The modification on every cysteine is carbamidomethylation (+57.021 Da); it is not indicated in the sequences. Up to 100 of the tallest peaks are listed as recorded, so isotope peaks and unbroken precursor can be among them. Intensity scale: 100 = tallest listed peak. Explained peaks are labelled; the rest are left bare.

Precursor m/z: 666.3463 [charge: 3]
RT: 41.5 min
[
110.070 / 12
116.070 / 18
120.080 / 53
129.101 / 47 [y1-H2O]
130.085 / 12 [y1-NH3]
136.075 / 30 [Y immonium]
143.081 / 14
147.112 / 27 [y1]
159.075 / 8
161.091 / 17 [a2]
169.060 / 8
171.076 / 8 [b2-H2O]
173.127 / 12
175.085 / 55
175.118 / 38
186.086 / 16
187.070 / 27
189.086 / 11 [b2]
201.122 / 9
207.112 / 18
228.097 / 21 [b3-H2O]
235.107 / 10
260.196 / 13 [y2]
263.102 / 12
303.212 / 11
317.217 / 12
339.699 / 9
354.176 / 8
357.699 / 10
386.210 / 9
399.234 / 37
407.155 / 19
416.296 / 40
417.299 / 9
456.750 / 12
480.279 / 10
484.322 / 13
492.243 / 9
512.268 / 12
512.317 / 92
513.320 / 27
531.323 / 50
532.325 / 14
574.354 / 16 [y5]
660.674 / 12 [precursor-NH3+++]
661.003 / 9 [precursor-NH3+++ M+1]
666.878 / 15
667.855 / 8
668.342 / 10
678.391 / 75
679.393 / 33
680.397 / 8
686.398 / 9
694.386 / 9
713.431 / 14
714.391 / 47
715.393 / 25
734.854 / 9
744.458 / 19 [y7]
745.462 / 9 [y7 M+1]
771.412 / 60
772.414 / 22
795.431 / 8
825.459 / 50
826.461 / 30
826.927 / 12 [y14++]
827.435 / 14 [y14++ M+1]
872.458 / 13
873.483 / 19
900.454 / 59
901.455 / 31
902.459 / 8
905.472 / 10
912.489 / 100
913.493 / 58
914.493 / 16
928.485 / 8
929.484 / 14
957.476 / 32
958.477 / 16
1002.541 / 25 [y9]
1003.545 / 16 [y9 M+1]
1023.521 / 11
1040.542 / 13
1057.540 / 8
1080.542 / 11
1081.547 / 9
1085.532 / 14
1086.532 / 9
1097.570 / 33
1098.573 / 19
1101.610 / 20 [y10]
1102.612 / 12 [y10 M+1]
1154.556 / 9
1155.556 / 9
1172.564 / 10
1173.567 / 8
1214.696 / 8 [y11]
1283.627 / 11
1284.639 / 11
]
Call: STGVYM[+15.9949]QLVEEGIGEKLK (confidence 90%)
PTMs: oxidation on M6; Molecular formula: C87H145N21O30S; Calculated mass: 1996.0187 Da; Precursor mass error: -0.8 ppm; Matched intensity: 17%; Bond coverage: 9 of 17; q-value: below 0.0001; Measured neutral mass: 1996.017 Da; Order not shown by the fragments: S1-T2, G3-V4, Y5-Q7, G12-I13, G14-K16

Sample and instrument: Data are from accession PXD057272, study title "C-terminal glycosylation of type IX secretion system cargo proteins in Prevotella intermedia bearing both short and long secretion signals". The specimen is from Prevotella intermedia ATCC 25611 = DSM 20706. Anaerobic culture 24 h; membrane, vesicle and culture fluid fractions; partial TFMS deglycosylation; SDS-PAGE into 12 gel segments, in-gel trypsin digestion; nanoLC-MS/MS on Orbitrap Fusion Lumos with FAIMS (-25/-45 V), HCD and targeted CID. Experimental condition: strain: ATCC 25611; medium: brain-heart infusion and tryptic soy broth with hemin, vitamin K and cysteine; time: 24 h growth. Digested with trypsin. Recorded on Orbitrap Fusion Lumos.